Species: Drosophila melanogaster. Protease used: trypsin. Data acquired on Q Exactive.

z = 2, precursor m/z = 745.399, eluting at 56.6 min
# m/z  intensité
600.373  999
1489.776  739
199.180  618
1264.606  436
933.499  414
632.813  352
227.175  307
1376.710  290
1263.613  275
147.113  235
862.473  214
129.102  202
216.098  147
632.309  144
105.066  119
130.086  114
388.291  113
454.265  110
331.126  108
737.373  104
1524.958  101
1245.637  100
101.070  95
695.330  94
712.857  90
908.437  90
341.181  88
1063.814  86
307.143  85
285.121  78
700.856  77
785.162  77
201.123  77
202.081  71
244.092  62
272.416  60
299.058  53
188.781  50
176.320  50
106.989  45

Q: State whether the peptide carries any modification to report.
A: No modification to report.

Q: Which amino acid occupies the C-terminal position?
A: Lysine, written K.

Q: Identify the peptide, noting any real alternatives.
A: ILSNEAFDPDKIK 0.99

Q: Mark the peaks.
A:
| m/z | ion |
|---|---|
| 600.37 | y5 |
| 199.18 | a2 |
| 933.50 | y8 |
| 227.18 | b2 |
| 1376.71 | y12 |
| 1263.61 | y11 |
| 147.11 | y1 |
| 862.47 | y7 |
| 129.10 | y1-H2O |
| 216.10 | int NE-CO |
| 632.31 | y11^2 |
| 130.09 | y1-NH3 |
| 388.29 | y3 |
| 454.27 | int PDKI |
| 331.13 | int SNE |
| 341.18 | int PDK |
| 201.12 | int LS |
| 202.08 | int SN |
| 244.09 | int NE |

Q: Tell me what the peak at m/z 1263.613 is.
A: It is y11 at m/z 1263.613: the last 11 residues (SNEAFDPDKIK), charge 1+.

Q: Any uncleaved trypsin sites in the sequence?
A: 1 missed: after K11.

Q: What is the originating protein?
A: Dynein axonemal heavy chain 7 (Dhc36C, A0A6H2EJG3), residues 2759 to 2771.